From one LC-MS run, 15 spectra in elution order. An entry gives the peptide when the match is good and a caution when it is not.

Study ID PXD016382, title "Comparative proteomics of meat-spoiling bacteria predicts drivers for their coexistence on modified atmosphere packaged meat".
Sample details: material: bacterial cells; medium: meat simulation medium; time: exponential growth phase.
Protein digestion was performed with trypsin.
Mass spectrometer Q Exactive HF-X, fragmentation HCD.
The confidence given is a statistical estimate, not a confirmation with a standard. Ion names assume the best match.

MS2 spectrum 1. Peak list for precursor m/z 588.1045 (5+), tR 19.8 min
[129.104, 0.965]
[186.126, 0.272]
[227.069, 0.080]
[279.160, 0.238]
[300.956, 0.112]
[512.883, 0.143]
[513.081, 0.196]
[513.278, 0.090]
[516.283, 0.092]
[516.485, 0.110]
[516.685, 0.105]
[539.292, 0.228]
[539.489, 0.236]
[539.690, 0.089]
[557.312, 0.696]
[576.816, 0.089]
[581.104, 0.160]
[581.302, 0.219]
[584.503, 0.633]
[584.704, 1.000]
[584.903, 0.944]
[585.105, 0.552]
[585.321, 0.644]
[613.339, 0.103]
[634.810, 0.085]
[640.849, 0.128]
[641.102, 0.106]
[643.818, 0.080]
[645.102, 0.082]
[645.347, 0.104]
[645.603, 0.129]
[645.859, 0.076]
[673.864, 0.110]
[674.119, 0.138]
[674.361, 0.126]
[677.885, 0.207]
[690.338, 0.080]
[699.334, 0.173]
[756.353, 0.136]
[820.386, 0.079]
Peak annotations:
  557.312 y(5)
  279.160 y(5)++
  585.321 y(11)++
  677.885 y(13)++ +GK
  516.283 y(25)^5
  539.292 y(26)^5 +N[Deamidated]
  699.334 b(13)++
  756.353 b(14)++ +N
  820.386 b(16)++ +AG
  129.104 y(1)-H2O
  576.816 y(11)-NH3++
  227.069 b(2)-H2O
  584.503 prec-H2O^5
  584.704 prec-NH3^5
  186.126 internal GK
  613.339 internal PTQTGK
  516.485 y(25)^5 isotope
  516.685 y(25)^5 2nd isotope
  539.489 y(26)^5 isotope
  539.690 y(26)^5 2nd isotope
  584.903 prec-NH3^5 isotope
  585.105 prec-NH3^5 2nd isotope
Interpretation: EDN[Deamidated]QKRPAQSGGQNAGKPTQTGKPAQNK 25%; alternatively EDNQKRPAQSGGQ[Deamidated]NAGKPTQTGKPAQNK 15%; alternatively EDNQKRPAQSGGQN[Deamidated]AGKPTQTGKPAQNK 10%; alternatively something unlisted 50%
Positional isomers that this scan does not fully resolve.
Measured neutral mass: 2935.486 Da

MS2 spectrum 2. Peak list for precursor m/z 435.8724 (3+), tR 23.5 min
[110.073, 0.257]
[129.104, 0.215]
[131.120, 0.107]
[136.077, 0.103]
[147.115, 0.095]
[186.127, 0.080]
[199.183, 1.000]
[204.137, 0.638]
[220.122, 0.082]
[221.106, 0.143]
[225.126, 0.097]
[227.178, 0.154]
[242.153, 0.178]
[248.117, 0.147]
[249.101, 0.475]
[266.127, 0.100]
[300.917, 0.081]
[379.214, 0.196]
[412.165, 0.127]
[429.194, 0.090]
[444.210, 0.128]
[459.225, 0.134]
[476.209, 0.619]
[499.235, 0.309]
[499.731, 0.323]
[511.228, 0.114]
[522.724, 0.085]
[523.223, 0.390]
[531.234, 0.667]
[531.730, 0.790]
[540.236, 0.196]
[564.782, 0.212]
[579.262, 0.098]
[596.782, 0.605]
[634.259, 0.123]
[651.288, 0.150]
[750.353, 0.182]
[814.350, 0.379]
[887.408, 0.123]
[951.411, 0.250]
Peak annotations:
  511.228 y(8)++
  522.724 b(9)++
  110.073 H immonium
  136.077 Y immonium
Interpretation: NAVSEHDQYSR 40%; alternatively something unlisted 60%
Measured neutral mass: 1304.595 Da

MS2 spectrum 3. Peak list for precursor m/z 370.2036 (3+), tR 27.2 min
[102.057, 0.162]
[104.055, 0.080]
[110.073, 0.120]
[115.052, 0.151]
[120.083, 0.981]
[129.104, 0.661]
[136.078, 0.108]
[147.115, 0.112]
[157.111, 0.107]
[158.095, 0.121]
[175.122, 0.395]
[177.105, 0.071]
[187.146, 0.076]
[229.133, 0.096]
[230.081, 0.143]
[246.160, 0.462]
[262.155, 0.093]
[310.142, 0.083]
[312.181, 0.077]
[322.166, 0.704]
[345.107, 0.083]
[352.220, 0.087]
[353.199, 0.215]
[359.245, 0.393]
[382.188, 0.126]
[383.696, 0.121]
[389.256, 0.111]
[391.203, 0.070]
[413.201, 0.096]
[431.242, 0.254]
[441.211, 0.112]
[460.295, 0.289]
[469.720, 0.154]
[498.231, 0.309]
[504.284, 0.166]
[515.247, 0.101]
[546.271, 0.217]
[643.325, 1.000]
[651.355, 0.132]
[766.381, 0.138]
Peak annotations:
  175.122 y(1) +R
  246.160 y(2) +A
  359.245 y(3) +I
  460.295 y(4) +T
  391.203 b(3) +FKD
  157.111 y(1)-H2O
  158.095 y(1)-NH3
  229.133 y(2)-NH3
  102.057 E immonium
  120.083 F immonium
Interpretation: FKDQETIAR isolated at M+1 98%
Calculated mass: 1106.5720 Da; Measured neutral mass: 1107.589 Da (M+1 peak)

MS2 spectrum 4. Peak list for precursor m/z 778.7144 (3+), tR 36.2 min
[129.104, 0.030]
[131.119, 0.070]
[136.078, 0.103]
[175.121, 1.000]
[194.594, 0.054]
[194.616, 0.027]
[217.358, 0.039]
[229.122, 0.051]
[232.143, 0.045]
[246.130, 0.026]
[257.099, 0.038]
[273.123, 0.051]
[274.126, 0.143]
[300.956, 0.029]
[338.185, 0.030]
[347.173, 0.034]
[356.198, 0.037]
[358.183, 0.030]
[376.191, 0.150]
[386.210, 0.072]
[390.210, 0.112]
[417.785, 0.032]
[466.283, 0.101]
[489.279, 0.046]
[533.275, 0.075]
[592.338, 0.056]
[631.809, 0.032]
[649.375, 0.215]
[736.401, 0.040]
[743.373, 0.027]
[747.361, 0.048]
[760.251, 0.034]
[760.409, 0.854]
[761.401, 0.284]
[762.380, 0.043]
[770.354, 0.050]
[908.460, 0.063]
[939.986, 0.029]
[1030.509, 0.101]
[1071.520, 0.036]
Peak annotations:
  466.283 y(3) +YRK
  390.210 y(6)++ +PTD
  908.460 y(7) +E
  1071.520 y(8) +Y
  274.126 b(2) +LC[Carbamidomethyl]
  129.104 y(1)-H2O
  761.401 y(6)-H2O
  762.380 y(6)-NH3
  246.130 a(2)
  136.078 Y immonium
Interpretation: LC[Carbamidomethyl]YQNKPVEEYEPTDYRK isolated at M+2 75%; alternatively LC[Carbamidomethyl]YQN[Deamidated]KPVEEYEPTDYRK isolated at M+1 10%; alternatively something unlisted 15%
Deamidation and a 13C precursor both add about 1 Da.
Measured neutral mass: 2333.121 Da (M+2 peak)

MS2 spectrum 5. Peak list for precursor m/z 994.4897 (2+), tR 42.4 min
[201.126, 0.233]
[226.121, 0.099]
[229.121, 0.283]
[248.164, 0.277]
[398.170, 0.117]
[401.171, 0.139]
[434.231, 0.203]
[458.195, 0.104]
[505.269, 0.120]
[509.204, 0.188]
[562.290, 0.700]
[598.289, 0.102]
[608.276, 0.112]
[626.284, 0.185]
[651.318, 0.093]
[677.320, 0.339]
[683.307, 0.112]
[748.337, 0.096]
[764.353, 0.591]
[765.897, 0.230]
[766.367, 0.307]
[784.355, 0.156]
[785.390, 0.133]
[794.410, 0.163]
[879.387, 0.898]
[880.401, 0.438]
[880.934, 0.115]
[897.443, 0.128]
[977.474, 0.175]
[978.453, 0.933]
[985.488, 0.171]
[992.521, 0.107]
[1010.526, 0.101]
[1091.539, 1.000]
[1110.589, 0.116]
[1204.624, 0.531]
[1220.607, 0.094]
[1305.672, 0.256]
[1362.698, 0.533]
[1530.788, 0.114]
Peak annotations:
  248.164 y(2) +TK
  434.231 y(4) +GE
  505.269 y(5) +A
  562.290 y(6) +G
  677.320 y(7) +N[Deamidated]
  764.353 y(8) +S
  879.387 y(9) +D
  978.453 y(10) +V
  1091.539 y(11) +I
  1204.624 y(12) +I
  1305.672 y(13) +T
  1362.698 y(14) +G
  1530.788 y(16) +PA
  765.897 y(16)++
  794.410 y(17)++ +G
  229.121 b(2) +VE
  401.171 b(4) +GD
  458.195 b(5) +G
  626.284 b(7) +PA
  683.307 b(8) +G
  784.355 b(9) +T
  897.443 b(10) +I
  1010.526 b(11) +I
  608.276 b(7)-H2O
  992.521 b(11)-H2O
  201.126 a(2)
  598.289 a(7)
  985.488 prec-H2O++
  226.121 internal GPA
Interpretation: VEGDGPAGTIIVDSN[Deamidated]GAGETK 99%
Calculated mass: 1986.9382 Da; Measured neutral mass: 1986.965 Da

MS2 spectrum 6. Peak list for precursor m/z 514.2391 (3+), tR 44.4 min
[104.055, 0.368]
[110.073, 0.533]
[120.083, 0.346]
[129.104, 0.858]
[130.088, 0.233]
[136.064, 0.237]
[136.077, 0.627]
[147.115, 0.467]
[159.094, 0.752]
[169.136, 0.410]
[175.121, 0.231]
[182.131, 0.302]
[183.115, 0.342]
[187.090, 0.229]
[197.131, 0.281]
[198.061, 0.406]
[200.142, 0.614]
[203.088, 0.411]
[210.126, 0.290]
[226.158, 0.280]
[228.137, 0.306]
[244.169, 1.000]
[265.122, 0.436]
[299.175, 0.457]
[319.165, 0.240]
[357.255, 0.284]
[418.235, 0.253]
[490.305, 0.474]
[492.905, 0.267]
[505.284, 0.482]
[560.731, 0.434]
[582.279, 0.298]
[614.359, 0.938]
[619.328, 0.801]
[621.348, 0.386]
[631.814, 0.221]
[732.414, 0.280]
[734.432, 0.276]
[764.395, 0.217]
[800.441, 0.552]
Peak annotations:
  147.115 y(1) +K
  244.169 y(2) +P
  357.255 y(3) +L
  764.395 y(6) +YED
  582.279 y(9)++ +FDH
  631.814 y(10)++ +V
  129.104 y(1)-H2O
  130.088 y(1)-NH3
  226.158 y(2)-H2O
  492.905 prec-CH4SO+++
  104.055 M immonium
  110.073 H immonium
  120.083 F immonium
  136.077 Y immonium
Interpretation: M[Oxidation]MVFDHYEDLPK 55%; alternatively MM[Oxidation]VFDHYEDLPK 45%
Positional isomers that this scan does not fully resolve.
Measured neutral mass: 1539.695 Da

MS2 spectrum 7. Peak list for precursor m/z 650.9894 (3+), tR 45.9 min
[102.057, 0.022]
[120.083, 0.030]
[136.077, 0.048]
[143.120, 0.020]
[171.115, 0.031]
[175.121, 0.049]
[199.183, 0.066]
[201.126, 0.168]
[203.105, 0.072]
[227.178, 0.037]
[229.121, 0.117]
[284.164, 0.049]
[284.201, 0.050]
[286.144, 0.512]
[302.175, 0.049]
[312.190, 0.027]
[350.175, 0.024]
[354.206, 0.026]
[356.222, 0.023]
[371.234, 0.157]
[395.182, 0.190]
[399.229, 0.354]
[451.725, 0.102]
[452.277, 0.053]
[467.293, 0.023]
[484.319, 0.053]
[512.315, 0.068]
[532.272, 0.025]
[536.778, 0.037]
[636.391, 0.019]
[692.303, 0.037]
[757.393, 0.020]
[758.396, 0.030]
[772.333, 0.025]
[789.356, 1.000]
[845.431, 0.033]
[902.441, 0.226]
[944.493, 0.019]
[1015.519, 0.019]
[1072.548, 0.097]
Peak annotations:
  636.391 y(6)
  201.126 y(2)-NH3
  902.441 y(17)-NH3++
  102.057 a(1)
  120.083 F immonium
  136.077 Y immonium
Interpretation: ESEYSTGLQDGFAIPHAK isolated at M+1 50%; alternatively M[Oxidation]NYTEIMVRYGELSTK 5%; alternatively something unlisted 45%
The fragments do not clearly separate these candidates.
Measured neutral mass: 1949.946 Da (M+1 peak)

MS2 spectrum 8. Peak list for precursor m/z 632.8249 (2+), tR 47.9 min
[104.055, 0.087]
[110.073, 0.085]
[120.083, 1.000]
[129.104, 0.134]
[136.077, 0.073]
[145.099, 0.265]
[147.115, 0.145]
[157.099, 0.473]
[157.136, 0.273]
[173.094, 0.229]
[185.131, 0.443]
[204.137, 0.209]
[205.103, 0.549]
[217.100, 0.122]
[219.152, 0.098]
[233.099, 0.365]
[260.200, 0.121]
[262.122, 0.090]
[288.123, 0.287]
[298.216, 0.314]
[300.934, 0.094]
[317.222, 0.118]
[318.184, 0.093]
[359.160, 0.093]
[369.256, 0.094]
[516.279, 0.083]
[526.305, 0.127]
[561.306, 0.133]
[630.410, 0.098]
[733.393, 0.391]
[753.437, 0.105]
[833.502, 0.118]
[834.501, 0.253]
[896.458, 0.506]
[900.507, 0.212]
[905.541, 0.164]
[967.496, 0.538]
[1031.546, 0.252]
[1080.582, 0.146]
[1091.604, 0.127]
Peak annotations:
  147.115 y(1) +K
  260.200 y(2) +L
  526.305 y(4) +HE
  753.437 y(6) +NI
  900.507 y(7) +F
  1031.546 y(8) +M
  516.279 y(8)++
  233.099 b(2) +TM
  129.104 y(1)-H2O
  205.103 a(2)
  104.055 M immonium
  110.073 H immonium
  120.083 F immonium
Interpretation: TMMFNIHELK isolated at M+1 99%
Calculated mass: 1262.6152 Da; Measured neutral mass: 1263.635 Da (M+1 peak)

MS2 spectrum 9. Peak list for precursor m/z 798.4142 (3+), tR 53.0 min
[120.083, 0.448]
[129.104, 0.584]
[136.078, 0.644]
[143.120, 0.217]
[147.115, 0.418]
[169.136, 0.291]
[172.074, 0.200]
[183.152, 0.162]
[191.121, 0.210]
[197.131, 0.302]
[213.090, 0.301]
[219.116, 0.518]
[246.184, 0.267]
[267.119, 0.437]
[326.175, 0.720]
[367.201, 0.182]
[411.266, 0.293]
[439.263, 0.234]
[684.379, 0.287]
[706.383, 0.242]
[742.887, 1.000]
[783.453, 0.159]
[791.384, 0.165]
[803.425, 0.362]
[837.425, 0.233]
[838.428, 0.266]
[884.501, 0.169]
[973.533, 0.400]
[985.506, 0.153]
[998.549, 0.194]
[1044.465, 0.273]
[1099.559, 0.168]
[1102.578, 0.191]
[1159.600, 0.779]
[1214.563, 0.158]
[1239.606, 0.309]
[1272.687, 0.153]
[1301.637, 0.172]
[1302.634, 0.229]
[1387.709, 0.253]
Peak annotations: none made
Interpretation: unknown
Measured neutral mass: 2392.221 Da

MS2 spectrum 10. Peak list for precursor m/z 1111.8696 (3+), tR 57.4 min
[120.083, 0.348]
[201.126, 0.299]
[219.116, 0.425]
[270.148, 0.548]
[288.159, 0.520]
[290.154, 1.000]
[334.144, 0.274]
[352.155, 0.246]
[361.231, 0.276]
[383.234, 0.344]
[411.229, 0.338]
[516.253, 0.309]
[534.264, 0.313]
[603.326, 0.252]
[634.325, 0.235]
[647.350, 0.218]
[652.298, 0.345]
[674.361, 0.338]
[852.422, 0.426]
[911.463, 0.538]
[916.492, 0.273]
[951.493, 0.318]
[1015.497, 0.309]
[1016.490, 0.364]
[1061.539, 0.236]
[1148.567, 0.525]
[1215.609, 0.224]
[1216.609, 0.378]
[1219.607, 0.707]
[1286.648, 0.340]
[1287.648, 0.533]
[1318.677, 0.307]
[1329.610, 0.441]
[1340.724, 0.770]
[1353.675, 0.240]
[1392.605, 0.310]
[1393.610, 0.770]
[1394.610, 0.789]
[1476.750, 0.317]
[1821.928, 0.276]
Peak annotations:
  652.298 y(6)
  852.422 y(8) +TV
  951.493 y(9) +V
  1353.675 y(13)
  120.083 F immonium
Interpretation: EMAETQEALN[Deamidated]EKEFIGSASSDLVTVTMTGDK isolated at M+1 30%; alternatively EMAETQEALNEKEFIGSASSDLVTVTMTGDK isolated at M+2 20%; alternatively EMAETQ[Deamidated]EALNEKEFIGSASSDLVTVTMTGDK isolated at M+1 10%; alternatively something unlisted 40%
Deamidation and a 13C precursor both add about 1 Da.
Measured neutral mass: 3332.587 Da (M+1 peak)

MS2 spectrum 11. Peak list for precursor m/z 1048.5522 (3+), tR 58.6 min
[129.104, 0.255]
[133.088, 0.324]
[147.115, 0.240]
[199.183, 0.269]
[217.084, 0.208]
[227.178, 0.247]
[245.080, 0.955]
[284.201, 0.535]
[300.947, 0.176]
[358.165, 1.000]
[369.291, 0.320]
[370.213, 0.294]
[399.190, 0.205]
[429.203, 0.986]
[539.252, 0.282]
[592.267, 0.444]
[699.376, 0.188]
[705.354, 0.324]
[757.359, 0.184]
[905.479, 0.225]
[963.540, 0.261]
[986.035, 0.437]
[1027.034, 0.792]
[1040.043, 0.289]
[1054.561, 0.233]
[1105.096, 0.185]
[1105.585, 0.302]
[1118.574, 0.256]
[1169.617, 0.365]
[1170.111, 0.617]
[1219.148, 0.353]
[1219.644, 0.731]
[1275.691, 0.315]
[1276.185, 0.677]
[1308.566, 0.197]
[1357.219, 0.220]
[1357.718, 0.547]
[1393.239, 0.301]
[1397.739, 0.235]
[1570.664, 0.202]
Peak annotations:
  147.115 y(1) +K
  1118.574 y(10)
  986.035 y(18)++
  1054.561 y(19)++ +H
  1105.096 y(20)++ +T
  1169.617 y(21)++ +E
  1219.148 y(22)++ +V
  1275.691 y(23)++ +L
  1357.219 y(24)++ +Y
  245.080 b(2) +DE
  358.165 b(3) +L
  429.203 b(4) +A
  592.267 b(5) +Y
  705.354 b(6) +L
  129.104 y(1)-H2O
  217.084 a(2)
  1170.111 y(21)++ isotope
  1219.644 y(22)++ isotope
  1276.185 y(23)++ isotope
  1357.718 y(24)++ isotope
Interpretation: DELAYLVETHPNVISVDKAESIEEALEK isolated at M+2 90%
Calculated mass: 3140.5765 Da; Measured neutral mass: 3142.635 Da (M+2 peak)

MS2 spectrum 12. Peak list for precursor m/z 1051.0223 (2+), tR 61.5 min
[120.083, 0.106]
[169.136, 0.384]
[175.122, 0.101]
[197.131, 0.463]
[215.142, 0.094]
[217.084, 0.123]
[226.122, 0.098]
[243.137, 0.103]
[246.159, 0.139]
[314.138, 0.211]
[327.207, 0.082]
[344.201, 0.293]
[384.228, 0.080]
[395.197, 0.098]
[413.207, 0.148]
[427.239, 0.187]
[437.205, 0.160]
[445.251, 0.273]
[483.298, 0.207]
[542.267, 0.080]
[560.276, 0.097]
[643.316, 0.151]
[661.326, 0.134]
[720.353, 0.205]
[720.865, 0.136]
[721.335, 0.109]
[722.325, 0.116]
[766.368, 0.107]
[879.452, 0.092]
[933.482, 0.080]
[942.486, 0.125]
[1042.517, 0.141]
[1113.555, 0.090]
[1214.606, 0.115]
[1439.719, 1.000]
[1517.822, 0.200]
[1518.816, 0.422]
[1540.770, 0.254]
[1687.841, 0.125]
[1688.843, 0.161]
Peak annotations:
  175.122 y(1) +R
  437.205 y(3) +MM
  766.368 y(6) +TID
  879.452 y(7) +L
  1042.517 y(8) +Y
  1113.555 y(9) +A
  1214.606 y(10) +T
  1439.719 y(12) +PQ
  1540.770 y(13) +T
  1687.841 y(14) +F
  942.486 y(16)++ +PV
  217.084 b(2) +SE
  314.138 b(3) +P
  413.207 b(4) +V
  560.276 b(5) +F
  661.326 b(6) +T
  933.482 y(16)-H2O++
  395.197 b(4)-H2O
  542.267 b(5)-H2O
  643.316 b(6)-H2O
  169.136 internal PV-CO
  197.131 internal PV
  215.142 internal LT
  226.122 internal PQ
  344.201 internal PVF
  445.251 internal PVFT
  120.083 F immonium
  1688.843 y(14) isotope
Interpretation: SEPVFTPQTAYLTIDMMR isolated at M+1 99%
Calculated mass: 2099.0067 Da; Measured neutral mass: 2100.030 Da (M+1 peak)

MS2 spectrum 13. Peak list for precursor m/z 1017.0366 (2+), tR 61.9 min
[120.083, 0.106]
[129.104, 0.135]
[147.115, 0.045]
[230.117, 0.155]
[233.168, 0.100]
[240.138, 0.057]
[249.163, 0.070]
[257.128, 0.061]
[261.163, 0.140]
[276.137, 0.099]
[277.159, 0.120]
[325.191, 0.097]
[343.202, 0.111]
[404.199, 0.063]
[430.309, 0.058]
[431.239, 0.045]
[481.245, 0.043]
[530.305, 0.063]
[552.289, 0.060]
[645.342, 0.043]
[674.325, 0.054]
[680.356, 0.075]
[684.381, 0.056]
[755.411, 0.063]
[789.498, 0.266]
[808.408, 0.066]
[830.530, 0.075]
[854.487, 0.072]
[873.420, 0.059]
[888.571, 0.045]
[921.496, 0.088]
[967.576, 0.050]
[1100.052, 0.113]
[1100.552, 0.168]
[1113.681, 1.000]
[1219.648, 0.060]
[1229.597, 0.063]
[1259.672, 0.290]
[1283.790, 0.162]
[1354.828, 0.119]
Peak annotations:
  147.115 y(1) +K
  1259.672 y(11)
  230.117 b(2) +TQ
  343.202 b(3) +L
  674.325 b(6) +MEA
  1229.597 b(11)
  129.104 y(1)-H2O
  325.191 b(3)-H2O
Interpretation: TQLMEAVPMEVVSIDLEK isolated at M+1 90%
Calculated mass: 2031.0268 Da; Measured neutral mass: 2032.059 Da (M+1 peak)

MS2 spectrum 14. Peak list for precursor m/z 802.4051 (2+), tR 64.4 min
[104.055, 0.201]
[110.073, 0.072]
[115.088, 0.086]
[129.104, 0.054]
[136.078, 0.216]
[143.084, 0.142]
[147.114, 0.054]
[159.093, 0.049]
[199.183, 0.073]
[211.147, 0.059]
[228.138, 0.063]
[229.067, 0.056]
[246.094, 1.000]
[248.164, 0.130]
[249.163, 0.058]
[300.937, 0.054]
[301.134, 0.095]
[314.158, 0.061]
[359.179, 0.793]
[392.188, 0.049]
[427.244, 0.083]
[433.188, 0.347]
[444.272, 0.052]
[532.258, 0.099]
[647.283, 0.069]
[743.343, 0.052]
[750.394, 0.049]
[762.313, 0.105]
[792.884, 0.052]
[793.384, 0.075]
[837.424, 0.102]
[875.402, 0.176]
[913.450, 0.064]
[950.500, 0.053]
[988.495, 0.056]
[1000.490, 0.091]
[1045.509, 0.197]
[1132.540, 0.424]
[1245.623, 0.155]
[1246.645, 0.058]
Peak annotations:
  433.188 y(3) +HYN
  532.258 y(4) +V
  647.283 y(5) +D
  762.313 y(6) +D
  875.402 y(7) +L
  1045.509 y(9) +GL
  1132.540 y(10) +S
  1245.623 y(11) +L
  246.094 b(2) +MN
  359.179 b(3) +L
  229.067 b(2)-NH3
  228.138 internal NL
  301.134 internal HY
  104.055 M immonium
  110.073 H immonium
  136.078 Y immonium
Interpretation: MNLLSGLLDDVHYN 99%
Calculated mass: 1602.7712 Da; Measured neutral mass: 1602.796 Da

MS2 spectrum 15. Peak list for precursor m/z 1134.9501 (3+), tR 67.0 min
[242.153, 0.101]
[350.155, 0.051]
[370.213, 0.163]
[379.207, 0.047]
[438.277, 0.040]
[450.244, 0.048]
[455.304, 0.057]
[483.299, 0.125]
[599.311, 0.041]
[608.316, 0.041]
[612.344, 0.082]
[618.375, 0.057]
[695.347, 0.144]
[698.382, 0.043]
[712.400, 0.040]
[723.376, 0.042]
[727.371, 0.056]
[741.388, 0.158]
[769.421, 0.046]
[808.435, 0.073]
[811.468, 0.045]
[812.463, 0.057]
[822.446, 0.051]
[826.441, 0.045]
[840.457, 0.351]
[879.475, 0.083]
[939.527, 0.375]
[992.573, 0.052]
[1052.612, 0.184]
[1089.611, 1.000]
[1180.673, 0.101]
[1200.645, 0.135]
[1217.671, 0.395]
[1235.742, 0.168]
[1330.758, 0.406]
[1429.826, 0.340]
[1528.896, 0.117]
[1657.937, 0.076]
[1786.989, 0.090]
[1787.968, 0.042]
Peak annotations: none made
Interpretation: unknown
Measured neutral mass: 3401.828 Da